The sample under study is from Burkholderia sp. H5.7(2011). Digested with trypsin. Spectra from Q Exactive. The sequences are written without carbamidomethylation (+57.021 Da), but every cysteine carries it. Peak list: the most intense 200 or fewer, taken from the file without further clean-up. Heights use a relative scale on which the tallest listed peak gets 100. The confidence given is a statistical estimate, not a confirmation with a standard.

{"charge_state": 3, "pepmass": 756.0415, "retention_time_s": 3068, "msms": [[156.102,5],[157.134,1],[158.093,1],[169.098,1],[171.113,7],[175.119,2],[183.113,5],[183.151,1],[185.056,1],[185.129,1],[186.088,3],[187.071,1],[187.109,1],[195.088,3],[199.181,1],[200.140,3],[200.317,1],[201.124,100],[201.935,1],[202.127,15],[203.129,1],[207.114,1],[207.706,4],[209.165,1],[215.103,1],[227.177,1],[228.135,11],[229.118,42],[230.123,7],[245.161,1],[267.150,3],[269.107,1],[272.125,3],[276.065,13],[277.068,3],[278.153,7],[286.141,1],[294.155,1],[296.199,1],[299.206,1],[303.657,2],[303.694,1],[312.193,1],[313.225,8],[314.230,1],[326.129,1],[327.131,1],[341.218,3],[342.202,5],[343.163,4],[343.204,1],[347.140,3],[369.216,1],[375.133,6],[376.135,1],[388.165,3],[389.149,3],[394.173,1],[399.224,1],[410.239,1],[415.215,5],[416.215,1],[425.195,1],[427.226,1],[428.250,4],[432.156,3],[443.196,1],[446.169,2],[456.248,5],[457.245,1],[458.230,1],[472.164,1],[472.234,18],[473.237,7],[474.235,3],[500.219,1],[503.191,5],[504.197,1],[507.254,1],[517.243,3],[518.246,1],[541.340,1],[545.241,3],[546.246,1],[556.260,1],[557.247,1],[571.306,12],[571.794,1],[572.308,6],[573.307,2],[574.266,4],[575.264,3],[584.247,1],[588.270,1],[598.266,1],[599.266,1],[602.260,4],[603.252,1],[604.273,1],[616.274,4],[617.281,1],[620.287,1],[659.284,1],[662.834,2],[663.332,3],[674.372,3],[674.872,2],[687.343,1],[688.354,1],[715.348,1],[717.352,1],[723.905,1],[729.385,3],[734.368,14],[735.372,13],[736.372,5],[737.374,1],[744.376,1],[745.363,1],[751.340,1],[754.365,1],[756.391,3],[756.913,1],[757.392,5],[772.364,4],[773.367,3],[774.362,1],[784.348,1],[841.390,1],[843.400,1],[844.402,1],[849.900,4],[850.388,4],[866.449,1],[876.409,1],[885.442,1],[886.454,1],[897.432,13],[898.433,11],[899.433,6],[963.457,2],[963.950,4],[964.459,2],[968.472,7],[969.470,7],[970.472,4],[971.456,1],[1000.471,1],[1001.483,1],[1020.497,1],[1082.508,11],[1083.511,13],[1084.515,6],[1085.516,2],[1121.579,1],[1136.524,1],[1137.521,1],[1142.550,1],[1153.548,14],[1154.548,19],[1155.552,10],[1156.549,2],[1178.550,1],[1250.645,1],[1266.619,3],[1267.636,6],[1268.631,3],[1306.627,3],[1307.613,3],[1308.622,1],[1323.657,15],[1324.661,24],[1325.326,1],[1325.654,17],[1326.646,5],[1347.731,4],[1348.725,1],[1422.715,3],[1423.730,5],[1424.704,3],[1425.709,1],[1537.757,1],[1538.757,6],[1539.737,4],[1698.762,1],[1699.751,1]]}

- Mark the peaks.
  y(2) (278.15), y(3) (415.22), y(4) (472.23), y(5) (571.31), y(6) (734.37), y(7) (897.43), y(8) (968.47), y(9) (1082.51), y(10) (1153.55), y(11) (1266.62), y(12) (1323.66), y(13) (1422.72), y(14) (1537.76), b(2) (229.12), b(3) (342.20), b(4) (399.22), b(5) (456.25), b(10) (1000.47), y(6)-17 (717.35), y(10)-17 (1136.52), y(12)-17 (1306.63), a(2) (201.12), a(5) (428.25), LA-28 internal (157.13), AN-28 internal (158.09), LG internal (171.11), LA internal (185.13), AN internal (186.09), DV-28 internal (187.11), GH internal (195.09), IL-28 internal (199.18), DV internal (215.10), IL internal (227.18), LGG internal (228.14), HM internal (269.11), DVG internal (272.13), CD internal (276.07), VGH internal (294.16), GHM internal (326.13), ILGG internal (341.22), CDV internal (375.13), GGIC internal (388.17), ICD internal (389.15), VGHM internal (425.20), CDVG internal (432.16), GICD internal (446.17), a(2)+i (202.13), a(2)+2i (203.13), b(2)+i (230.12), CD internal+i (277.07), b(3)+i (343.20), CDV internal+i (376.14), y(3)+i (416.22), y(4)+i (473.24), y(5)+i (572.31), y(5)+2i (573.31), y(6)+i (735.37), y(6)+2i (736.37), y(6)+3i (737.37), y(7)+i (898.43), y(7)+2i (899.43), y(8)+i (969.47), y(8)+2i (970.47), b(10)+i (1001.48), y(9)+i (1083.51), y(9)+2i (1084.52), y(9)+3i (1085.52), y(10)-17+i (1137.52), y(10)+i (1154.55), y(10)+2i (1155.55), y(10)+3i (1156.55), y(13)+i (1423.73)

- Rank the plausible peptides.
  {"DILGGICDVGLANAYYVGHMK": "99%"}

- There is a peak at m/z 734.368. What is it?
  mz=734.368; ion=y(6); description=the last 6 residues (YVGHMK), charge 1+

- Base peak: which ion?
  The peak at m/z 201.124 comes from a(2), that is, the first 2 residues (DI), charge 1+, minus CO.

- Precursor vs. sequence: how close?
  That is an error of +4.6 ppm, since the calculated m/z is 756.0380.

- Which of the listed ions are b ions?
  b2, b3, b4, b5 and b10.